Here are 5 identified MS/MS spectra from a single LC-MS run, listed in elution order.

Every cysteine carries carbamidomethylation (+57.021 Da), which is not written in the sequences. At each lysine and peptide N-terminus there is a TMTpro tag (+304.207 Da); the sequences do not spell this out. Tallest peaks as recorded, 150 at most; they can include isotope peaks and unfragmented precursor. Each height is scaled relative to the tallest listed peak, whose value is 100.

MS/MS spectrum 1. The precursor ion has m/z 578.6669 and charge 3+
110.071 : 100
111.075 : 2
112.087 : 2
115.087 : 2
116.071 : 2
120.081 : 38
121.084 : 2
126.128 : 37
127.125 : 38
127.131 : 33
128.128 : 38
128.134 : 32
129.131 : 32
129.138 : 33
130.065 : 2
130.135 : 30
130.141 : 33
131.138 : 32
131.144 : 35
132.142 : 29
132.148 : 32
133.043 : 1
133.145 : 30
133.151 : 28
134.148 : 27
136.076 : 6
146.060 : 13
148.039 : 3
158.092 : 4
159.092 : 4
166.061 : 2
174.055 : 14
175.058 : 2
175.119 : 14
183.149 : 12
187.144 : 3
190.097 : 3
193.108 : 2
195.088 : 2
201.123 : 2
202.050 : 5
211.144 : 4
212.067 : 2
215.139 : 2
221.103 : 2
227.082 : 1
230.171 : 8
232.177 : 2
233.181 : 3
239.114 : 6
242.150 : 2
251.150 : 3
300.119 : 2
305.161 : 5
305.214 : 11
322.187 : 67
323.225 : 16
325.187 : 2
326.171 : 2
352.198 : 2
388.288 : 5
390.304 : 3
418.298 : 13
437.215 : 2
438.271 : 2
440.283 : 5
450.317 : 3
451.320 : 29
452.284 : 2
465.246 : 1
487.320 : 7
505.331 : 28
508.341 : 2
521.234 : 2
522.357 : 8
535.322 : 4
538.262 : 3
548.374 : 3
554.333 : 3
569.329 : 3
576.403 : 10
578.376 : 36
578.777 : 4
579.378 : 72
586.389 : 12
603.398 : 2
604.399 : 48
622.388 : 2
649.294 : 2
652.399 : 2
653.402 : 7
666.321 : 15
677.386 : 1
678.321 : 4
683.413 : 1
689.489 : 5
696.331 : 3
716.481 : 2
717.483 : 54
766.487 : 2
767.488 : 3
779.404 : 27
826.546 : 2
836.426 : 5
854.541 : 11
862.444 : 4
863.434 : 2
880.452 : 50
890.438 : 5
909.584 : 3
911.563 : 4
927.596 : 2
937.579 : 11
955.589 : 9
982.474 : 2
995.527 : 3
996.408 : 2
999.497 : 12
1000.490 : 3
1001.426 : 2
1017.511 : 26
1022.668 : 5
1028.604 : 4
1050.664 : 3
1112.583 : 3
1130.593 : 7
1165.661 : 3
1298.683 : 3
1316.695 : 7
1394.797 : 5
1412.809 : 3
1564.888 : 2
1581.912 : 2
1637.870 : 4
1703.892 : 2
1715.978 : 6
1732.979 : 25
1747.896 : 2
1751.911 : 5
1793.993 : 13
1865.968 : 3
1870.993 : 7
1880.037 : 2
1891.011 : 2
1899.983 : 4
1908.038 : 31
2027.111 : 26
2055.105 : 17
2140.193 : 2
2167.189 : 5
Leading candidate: ISVIHTLQTDFR (confident, 99%)
Modified residues: only the fixed ones
Calculated mass: 1732.9797 Da
Precursor mass error: -0.5 ppm
Bonds covered: 11 of 11
From protein: SPRY domain-containing protein 4 (Spryd4, Q4FZT8)
Protein positions: 170-181
Fragment assignments: 110.071 [imm. H], 111.075 [imm. H M+1], 112.087 [imm. R-NH3], 120.081 [imm. F], 121.084 [imm. F M+1], 126.128 [tag reporter], 127.125 [tag reporter], 127.131 [tag reporter], 128.128 [tag reporter], 128.134 [tag reporter], 129.131 [tag reporter], 129.138 [tag reporter], 130.135 [tag reporter], 130.141 [tag reporter], 131.138 [tag reporter], 131.144 [tag reporter], 132.142 [tag reporter], 132.148 [tag reporter], 133.145 [tag reporter], 133.151 [tag reporter], 134.148 [tag reporter], 158.092 [y1-NH3], 175.119 [y1], 187.144 [internal TL-CO], 215.139 [internal TL], 221.103 [internal HT-H2O], 239.114 [internal HT], 242.150 [internal LQ], 251.150 [internal IH], 305.161 [y2-NH3], 305.214 [tag ion], 322.187 [y2], 352.198 [internal IHT], 390.304 [a1], 418.298 [b1], 437.215 [y3], 487.320 [b2-H2O], 505.331 [b2], 521.234 [y4-NH3], 538.262 [y4], 576.403 [a3], 586.389 [b3-H2O], 604.399 [b3], 649.294 [y5-NH3], 666.321 [y5], 689.489 [a4], 717.483 [b4], 779.404 [y6], 826.546 [a5], 854.541 [b5], 862.444 [y7-H2O], 863.434 [y7-NH3], 880.452 [y7], 927.596 [a6], 937.579 [b6-H2O], 955.589 [b6], 999.497 [y8-H2O], 1017.511 [y8], 1050.664 [b7-H2O], 1112.583 [y9-H2O], 1130.593 [y9], 1298.683 [y11-H2O], 1316.695 [y11], 1394.797 [b10-H2O], 1412.809 [b10]

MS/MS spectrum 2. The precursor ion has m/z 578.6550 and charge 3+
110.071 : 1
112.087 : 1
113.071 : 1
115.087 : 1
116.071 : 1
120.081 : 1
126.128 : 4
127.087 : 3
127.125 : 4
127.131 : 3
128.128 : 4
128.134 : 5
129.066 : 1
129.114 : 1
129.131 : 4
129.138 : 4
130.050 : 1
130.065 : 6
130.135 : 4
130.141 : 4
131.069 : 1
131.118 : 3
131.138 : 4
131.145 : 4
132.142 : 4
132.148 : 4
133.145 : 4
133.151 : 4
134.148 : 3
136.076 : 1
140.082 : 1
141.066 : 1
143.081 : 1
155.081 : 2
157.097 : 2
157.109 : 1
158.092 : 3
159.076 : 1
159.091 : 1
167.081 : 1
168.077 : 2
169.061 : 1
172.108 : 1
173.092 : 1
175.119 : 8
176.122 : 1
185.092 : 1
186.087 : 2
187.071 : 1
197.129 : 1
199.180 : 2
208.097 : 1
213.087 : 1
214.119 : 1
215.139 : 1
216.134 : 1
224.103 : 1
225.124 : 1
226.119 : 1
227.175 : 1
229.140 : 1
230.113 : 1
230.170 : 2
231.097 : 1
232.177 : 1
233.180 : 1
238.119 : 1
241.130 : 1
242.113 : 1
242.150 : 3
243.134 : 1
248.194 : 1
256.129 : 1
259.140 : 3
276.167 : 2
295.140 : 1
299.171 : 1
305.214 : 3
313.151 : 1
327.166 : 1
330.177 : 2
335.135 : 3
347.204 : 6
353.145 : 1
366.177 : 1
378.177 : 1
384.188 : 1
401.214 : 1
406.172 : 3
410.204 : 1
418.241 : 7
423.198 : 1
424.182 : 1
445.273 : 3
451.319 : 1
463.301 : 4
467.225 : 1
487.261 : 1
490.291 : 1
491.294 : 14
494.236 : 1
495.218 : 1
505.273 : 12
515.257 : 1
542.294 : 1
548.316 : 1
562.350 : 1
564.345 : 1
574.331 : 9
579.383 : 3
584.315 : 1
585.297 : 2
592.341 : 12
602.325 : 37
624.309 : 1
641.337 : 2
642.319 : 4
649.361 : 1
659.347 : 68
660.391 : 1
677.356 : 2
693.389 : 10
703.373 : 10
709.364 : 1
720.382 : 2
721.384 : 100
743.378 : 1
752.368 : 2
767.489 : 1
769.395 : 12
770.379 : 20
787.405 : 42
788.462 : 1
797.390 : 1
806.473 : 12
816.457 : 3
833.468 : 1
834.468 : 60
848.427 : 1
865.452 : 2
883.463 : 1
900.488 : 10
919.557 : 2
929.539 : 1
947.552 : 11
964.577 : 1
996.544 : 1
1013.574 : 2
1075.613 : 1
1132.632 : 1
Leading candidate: WTELLQGPSAATR (confident, 99%)
Modified residues: only the fixed ones
Calculated mass: 1732.9433 Da
Precursor mass error: -0.1 ppm
Bonds covered: 12 of 12
From protein: Syntaxin-6 (Stx6, Q63635)
Protein positions: 28-40
Fragment assignments: 112.087 [imm. R-NH3], 115.087 [internal AA-CO], 126.128 [tag reporter], 127.087 [internal GP-CO], 127.125 [tag reporter], 127.131 [tag reporter], 128.128 [tag reporter], 128.134 [tag reporter], 129.114 [imm. R], 129.131 [tag reporter], 129.138 [tag reporter], 130.135 [tag reporter], 130.141 [tag reporter], 131.138 [tag reporter], 131.145 [tag reporter], 132.142 [tag reporter], 132.148 [tag reporter], 133.145 [tag reporter], 133.151 [tag reporter], 134.148 [tag reporter], 141.066 [internal SA-H2O], 143.081 [internal AA], 155.081 [internal GP], 157.097 [internal PS-CO], 157.109 [y1-H2O], 158.092 [y1-NH3], 159.076 [internal SA], 159.091 [imm. W], 167.081 [internal PS-H2O], 173.092 [internal AT], 175.119 [y1], 176.122 [y1 M+1], 185.092 [internal PS], 186.087 [internal QG], 199.180 [internal LL-CO], 213.087 [internal TE-H2O], 215.139 [internal EL-CO], 224.103 [internal GPS-H2O], 225.124 [internal EL-H2O], 227.175 [internal LL], 230.113 [internal SAA], 231.097 [internal TE], 238.119 [internal PSA-H2O], 242.113 [internal GPS], 242.150 [internal LQ], 243.134 [internal EL], 256.129 [internal PSA], 259.140 [y2-NH3], 276.167 [y2], 299.171 [internal LQG], 305.214 [tag ion], 313.151 [internal GPSA], 327.166 [internal PSAA], 330.177 [y7++], 347.204 [y3], 401.214 [y4-NH3], 418.241 [y4], 463.301 [a1], 487.261 [y5-H2O], 491.294 [b1], 505.273 [y5], 564.345 [a2], 574.331 [b2-H2O], 584.315 [y6-H2O], 585.297 [y6-NH3], 592.341 [b2], 602.325 [y6], 641.337 [y7-H2O], 642.319 [y7-NH3], 659.347 [y7], 693.389 [a3], 703.373 [b3-H2O], 721.384 [b3], 769.395 [y8-H2O], 770.379 [y8-NH3], 787.405 [y8], 806.473 [a4], 816.457 [b4-H2O], 834.468 [b4], 883.463 [y9-NH3], 900.488 [y9], 919.557 [a5], 929.539 [b5-H2O], 947.552 [b5], 996.544 [y10-NH3], 1013.574 [y10], 1075.613 [b6], 1132.632 [b7]

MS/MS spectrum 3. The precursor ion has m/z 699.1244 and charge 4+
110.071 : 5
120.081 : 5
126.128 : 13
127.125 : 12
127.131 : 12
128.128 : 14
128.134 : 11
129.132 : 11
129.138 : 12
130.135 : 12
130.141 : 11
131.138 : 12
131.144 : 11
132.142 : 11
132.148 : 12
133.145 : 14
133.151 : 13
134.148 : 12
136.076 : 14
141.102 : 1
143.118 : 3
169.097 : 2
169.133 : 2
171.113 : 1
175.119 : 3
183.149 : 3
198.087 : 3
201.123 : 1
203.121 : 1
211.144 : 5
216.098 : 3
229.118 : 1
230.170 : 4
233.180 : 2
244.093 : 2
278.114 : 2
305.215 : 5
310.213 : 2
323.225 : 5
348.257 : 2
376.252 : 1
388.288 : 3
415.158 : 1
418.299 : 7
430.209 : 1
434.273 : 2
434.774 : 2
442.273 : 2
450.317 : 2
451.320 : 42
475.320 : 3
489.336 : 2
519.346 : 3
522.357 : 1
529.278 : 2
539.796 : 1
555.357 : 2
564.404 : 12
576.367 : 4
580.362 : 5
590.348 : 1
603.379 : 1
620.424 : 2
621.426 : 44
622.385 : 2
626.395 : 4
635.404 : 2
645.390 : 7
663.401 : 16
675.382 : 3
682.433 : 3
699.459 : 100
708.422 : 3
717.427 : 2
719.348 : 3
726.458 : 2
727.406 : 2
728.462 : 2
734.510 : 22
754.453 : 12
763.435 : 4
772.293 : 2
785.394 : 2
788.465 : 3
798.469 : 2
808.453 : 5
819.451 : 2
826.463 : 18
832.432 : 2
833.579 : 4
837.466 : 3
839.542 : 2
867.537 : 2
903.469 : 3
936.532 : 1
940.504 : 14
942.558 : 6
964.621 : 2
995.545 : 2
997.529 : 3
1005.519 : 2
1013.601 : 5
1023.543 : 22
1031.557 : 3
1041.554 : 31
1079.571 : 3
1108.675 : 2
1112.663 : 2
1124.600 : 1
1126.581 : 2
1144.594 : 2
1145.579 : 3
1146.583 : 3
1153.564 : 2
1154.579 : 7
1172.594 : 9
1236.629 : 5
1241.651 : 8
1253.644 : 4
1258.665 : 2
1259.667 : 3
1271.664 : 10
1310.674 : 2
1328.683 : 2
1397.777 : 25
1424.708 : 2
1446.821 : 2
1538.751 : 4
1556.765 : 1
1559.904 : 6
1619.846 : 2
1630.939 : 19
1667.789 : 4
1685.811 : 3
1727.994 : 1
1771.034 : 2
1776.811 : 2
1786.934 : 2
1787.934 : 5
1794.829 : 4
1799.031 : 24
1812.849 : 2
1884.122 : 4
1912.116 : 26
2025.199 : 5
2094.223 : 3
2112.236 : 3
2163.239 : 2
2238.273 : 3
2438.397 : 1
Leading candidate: LTGSYNTMVGNNEGSMVLGLK (confident, 99%)
Modified residues: only the fixed ones
Calculated mass: 2792.4698 Da
Precursor mass error: -0.5 ppm
Bonds covered: 18 of 20
From protein: Sorting and assembly machinery component 50 homolog (Samm50, Q6AXV4)
Protein positions: 128-148
Fragment assignments: 126.128 [tag reporter], 127.125 [tag reporter], 127.131 [tag reporter], 128.128 [tag reporter], 128.134 [tag reporter], 129.132 [tag reporter], 129.138 [tag reporter], 130.135 [tag reporter], 130.141 [tag reporter], 131.138 [tag reporter], 131.144 [tag reporter], 132.142 [tag reporter], 132.148 [tag reporter], 133.145 [tag reporter], 133.151 [tag reporter], 134.148 [tag reporter], 136.076 [imm. Y], 143.118 [internal LG-CO], 171.113 [internal LG], 198.087 [internal NT-H2O], 216.098 [internal NT], 244.093 [internal NE], 278.114 [internal YN], 305.215 [tag ion], 415.158 [internal GNNE], 418.299 [b1], 451.320 [y1], 519.346 [b2], 564.404 [y2], 576.367 [b3], 621.426 [y3], 635.404 [a4], 645.390 [b4-H2O], 663.401 [b4], 734.510 [y4], 798.469 [a5], 808.453 [b5-H2O], 826.463 [b5], 833.579 [y5], 940.504 [b6], 964.621 [y6], 1023.543 [b7-H2O], 1041.554 [b7], 1108.675 [y8], 1144.594 [a8], 1154.579 [b8-H2O], 1172.594 [b8], 1253.644 [b9-H2O], 1271.664 [b9], 1310.674 [b10-H2O], 1328.683 [b10], 1424.708 [b11-H2O], 1538.751 [b12-H2O], 1556.765 [b12], 1667.789 [b13-H2O], 1685.811 [b13], 1812.849 [b15-NH3]

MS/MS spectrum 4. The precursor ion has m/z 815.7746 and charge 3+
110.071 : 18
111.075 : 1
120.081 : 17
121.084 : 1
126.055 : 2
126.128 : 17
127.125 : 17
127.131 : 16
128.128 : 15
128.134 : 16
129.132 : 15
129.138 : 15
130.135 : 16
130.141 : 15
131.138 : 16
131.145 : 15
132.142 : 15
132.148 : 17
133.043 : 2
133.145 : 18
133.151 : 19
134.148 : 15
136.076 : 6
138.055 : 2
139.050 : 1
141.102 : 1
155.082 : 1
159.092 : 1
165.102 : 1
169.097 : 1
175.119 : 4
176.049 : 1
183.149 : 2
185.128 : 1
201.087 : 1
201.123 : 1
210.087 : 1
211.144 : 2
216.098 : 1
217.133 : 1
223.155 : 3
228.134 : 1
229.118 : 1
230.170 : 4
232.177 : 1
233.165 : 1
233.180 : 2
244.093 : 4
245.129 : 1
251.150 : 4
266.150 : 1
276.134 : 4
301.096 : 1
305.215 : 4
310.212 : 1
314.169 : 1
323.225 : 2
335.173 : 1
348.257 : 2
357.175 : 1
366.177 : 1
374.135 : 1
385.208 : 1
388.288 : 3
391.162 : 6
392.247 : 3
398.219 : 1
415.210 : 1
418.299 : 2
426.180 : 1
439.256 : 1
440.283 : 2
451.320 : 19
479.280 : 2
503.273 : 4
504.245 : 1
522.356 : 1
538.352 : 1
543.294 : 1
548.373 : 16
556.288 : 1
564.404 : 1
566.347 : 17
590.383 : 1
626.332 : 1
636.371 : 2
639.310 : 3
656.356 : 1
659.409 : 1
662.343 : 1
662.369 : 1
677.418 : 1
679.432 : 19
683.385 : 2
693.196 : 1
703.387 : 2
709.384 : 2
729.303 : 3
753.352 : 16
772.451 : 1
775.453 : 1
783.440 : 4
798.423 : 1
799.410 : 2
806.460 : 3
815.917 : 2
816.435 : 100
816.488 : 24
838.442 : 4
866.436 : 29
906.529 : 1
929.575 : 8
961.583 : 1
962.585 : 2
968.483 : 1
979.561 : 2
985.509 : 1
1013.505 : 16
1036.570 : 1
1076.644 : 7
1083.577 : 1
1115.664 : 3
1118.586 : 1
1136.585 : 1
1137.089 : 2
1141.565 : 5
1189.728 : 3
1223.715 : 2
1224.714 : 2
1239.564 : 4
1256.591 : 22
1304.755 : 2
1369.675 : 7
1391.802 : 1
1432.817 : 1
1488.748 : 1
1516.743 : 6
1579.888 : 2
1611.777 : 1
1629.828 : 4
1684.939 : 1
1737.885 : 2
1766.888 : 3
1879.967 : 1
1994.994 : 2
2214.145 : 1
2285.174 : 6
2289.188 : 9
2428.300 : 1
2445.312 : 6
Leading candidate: SSCNLFQDIFLHLDK (confident, 99%)
Modified residues: only the fixed ones
Calculated mass: 2444.3019 Da
Precursor mass error: +0.0 ppm
Bonds covered: 14 of 14
Fragment assignments: 110.071 [imm. H], 111.075 [imm. H M+1], 120.081 [imm. F], 121.084 [imm. F M+1], 126.128 [tag reporter], 127.125 [tag reporter], 127.131 [tag reporter], 128.128 [tag reporter], 128.134 [tag reporter], 129.132 [tag reporter], 129.138 [tag reporter], 130.135 [tag reporter], 130.141 [tag reporter], 131.138 [tag reporter], 131.145 [tag reporter], 132.142 [tag reporter], 132.148 [tag reporter], 133.043 [imm. C(cam)], 133.145 [tag reporter], 133.151 [tag reporter], 134.148 [tag reporter], 201.123 [internal DI-CO], 216.098 [internal QD-CO], 223.155 [internal LH-CO], 228.134 [internal NL], 229.118 [internal DI], 244.093 [internal QD], 251.150 [internal LH], 276.134 [internal FQ], 305.215 [tag ion], 357.175 [internal QDI], 366.177 [internal HLD], 391.162 [internal FQD], 392.247 [b1], 398.219 [internal FLH], 451.320 [y1], 479.280 [b2], 504.245 [internal LFQD], 566.347 [y2], 639.310 [b3], 656.356 [y13+++], 679.432 [y3], 753.352 [b4], 838.442 [a5], 866.436 [b5], 929.575 [y5], 985.509 [a6], 1013.505 [b6], 1076.644 [y6], 1141.565 [b7], 1189.728 [y7], 1239.564 [b8-NH3], 1256.591 [b8], 1304.755 [y8], 1369.675 [b9], 1432.817 [y9], 1488.748 [a10], 1516.743 [b10], 1579.888 [y10], 1629.828 [b11], 1766.888 [b12], 1879.967 [b13], 1994.994 [b14], 2445.312 [precursor]

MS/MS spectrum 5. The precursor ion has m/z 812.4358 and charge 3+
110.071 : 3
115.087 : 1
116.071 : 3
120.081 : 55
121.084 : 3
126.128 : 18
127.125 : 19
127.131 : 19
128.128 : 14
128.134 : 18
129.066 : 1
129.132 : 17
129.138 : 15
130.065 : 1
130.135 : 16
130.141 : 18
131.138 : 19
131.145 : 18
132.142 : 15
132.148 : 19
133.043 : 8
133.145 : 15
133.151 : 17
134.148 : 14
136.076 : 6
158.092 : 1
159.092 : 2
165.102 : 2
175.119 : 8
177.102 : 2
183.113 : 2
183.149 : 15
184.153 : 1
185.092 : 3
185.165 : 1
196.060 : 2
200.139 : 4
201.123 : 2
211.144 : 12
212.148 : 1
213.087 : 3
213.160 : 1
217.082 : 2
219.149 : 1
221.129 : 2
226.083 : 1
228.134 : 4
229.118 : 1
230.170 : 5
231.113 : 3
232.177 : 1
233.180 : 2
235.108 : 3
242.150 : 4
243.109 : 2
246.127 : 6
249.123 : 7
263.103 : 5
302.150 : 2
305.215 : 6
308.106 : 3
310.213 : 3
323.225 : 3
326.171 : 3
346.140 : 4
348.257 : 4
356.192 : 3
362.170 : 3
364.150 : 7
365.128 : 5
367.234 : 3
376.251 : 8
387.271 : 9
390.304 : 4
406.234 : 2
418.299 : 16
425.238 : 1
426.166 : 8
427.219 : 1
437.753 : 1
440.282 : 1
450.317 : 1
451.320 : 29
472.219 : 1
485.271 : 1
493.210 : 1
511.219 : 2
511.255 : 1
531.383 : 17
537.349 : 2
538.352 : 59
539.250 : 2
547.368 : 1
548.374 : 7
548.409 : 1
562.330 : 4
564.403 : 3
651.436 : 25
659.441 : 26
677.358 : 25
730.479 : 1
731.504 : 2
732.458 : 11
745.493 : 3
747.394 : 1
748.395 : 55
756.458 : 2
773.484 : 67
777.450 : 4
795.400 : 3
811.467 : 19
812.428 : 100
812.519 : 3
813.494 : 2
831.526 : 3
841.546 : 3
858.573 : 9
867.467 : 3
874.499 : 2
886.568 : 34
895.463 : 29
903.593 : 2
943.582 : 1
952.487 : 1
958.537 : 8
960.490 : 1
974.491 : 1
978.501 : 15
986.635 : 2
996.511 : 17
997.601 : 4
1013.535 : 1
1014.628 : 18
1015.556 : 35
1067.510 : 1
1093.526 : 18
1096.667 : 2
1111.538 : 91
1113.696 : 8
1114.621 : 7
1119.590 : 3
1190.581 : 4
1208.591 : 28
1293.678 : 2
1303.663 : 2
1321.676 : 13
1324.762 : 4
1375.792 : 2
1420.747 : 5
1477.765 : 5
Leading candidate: AWDAFTDPLVGFCISK (confident, 99%)
Modified residues: only the fixed ones
Calculated mass: 2434.2852 Da
Precursor mass error: +0.2 ppm
Bonds covered: 15 of 15
From protein: Sodium-dependent lysophosphatidylcholine symporter 1 (Mfsd2a, F7F9H0)
Protein positions: 90-105
Fragment assignments: 120.081 [imm. F], 121.084 [imm. F M+1], 126.128 [tag reporter], 127.125 [tag reporter], 127.131 [tag reporter], 128.128 [tag reporter], 128.134 [tag reporter], 129.132 [tag reporter], 129.138 [tag reporter], 130.135 [tag reporter], 130.141 [tag reporter], 131.138 [tag reporter], 131.145 [tag reporter], 132.142 [tag reporter], 132.148 [tag reporter], 133.043 [imm. C(cam)], 133.145 [tag reporter], 133.151 [tag reporter], 134.148 [tag reporter], 159.092 [imm. W], 183.113 [internal IS-H2O], 183.149 [internal PL-CO], 184.153 [internal PL-CO M+1], 185.092 [internal DP-CO], 185.165 [internal LV-CO], 201.123 [internal IS], 211.144 [internal PL], 212.148 [internal PL M+1], 213.087 [internal DP], 213.160 [internal LV], 217.082 [internal TD], 221.129 [internal FT-CO], 231.113 [internal FT-H2O], 249.123 [internal FT], 305.215 [tag ion], 308.106 [internal FC], 310.213 [internal PLV], 326.171 [internal DPL], 346.140 [internal FTD-H2O], 348.257 [a1], 364.150 [internal FTD], 365.128 [internal GFC], 367.234 [internal PLVG], 376.251 [b1], 406.234 [y4++], 425.238 [internal DPLV], 427.219 [internal TDPL], 451.320 [y1], 538.352 [y2], 562.330 [b2], 651.436 [y3], 677.358 [b3], 748.395 [b4], 867.467 [a5], 895.463 [b5], 958.537 [y5], 978.501 [b6-H2O], 996.511 [b6], 1015.556 [y6], 1093.526 [b7-H2O], 1111.538 [b7], 1114.621 [y7], 1190.581 [b8-H2O], 1208.591 [b8], 1293.678 [a9], 1303.663 [b9-H2O], 1321.676 [b9], 1324.762 [y9], 1420.747 [b10], 1477.765 [b11]

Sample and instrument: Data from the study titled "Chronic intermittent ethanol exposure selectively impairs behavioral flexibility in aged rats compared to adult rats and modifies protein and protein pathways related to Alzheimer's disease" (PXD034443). The analysed material came from Rattus norvegicus. Recorded for this sample: material: hippocampus; time: young adult (8 weeks old at start); tmt mix: ethanol gavage and water gavage rats; fraction: 13. Proteolysis: trypsin. Recorded on Q Exactive HF.